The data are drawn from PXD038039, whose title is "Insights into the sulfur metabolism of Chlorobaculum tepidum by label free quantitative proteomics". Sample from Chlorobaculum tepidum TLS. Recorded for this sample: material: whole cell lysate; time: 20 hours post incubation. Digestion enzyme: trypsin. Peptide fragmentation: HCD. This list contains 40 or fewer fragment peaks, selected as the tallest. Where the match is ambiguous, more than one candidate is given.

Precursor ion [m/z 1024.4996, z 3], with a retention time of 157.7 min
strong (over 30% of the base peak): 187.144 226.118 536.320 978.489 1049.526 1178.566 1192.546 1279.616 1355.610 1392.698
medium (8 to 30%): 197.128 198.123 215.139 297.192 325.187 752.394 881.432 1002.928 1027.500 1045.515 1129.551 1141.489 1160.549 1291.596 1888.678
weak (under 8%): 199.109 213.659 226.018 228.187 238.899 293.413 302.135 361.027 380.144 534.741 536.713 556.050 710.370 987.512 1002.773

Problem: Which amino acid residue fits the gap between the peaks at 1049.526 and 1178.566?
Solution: gap=129.040; residue=glutamate (E); residue mass=129.043

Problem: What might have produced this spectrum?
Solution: TIMGGIHSTFM(ox)YPQVLTEAPETDYVVR, 0.99

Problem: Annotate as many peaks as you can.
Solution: a2 = 187.14; b2-H2O = 197.13; internal PQ-CO = 198.12; b2 = 215.14; internal PQ = 226.12; internal TEA = 302.14; internal PQV = 325.19; internal TDY = 380.14; y4 = 536.32; b7 = 710.37; y6 = 752.39; y7 = 881.43; y8 = 978.49; b10-H2O = 1027.50; b10 = 1045.52; y9 = 1049.53; b21++ = 1160.55; y10 = 1178.57; b11 = 1192.55; y11 = 1279.62; b12 = 1355.61; y12 = 1392.70

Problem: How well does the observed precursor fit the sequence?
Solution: The error is -0.3 ppm, given a calculated m/z of 1024.4999.

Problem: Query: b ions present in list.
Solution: b2, b7, b10, b11, b12 and b21.